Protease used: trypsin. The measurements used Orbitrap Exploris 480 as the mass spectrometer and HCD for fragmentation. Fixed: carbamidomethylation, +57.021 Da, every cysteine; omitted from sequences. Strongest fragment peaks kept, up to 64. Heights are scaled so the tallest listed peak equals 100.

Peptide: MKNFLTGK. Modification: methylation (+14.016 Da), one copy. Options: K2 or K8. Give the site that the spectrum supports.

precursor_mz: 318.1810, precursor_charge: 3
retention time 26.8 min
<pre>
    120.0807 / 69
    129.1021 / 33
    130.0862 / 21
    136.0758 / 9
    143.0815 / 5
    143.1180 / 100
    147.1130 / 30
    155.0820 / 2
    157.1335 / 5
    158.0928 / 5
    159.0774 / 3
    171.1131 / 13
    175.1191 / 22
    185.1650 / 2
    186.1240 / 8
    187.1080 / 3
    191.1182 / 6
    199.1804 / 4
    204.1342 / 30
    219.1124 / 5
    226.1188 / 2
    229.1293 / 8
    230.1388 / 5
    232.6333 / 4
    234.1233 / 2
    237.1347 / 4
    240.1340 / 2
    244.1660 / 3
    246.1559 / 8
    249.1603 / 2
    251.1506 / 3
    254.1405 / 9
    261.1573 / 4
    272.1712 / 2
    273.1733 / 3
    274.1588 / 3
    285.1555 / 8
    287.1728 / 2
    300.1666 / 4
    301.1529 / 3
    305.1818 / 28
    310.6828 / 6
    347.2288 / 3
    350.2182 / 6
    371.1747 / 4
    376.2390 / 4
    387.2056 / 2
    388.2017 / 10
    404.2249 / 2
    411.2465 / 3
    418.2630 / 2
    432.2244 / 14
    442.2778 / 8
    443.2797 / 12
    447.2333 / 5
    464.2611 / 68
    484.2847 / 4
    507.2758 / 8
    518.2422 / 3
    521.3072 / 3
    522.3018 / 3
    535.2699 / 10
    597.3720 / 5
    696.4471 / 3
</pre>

The modification resides on K2; written in full, MK(+14.02)NFLTGK. y1 at 147.1130, y2 at 204.1342 and y3 at 305.1818: consistent with K2, not with K8.

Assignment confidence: probable, 90%
Annotated peaks: 120.0807 is F immonium, 129.1021 is y1-H2O, 130.0862 is y1-NH3, 147.1130 is y1, 186.1240 is y2-H2O, 187.1080 is y2-NH3, 204.1342 is y2, 274.1588 is b2, 287.1728 is y3-H2O, 305.1818 is y3, 371.1747 is b3-NH3, 388.2017 is b3, 411.2465 is y7^2+, 418.2630 is y4, 507.2758 is a4, 518.2422 is b4-NH3, 535.2699 is b4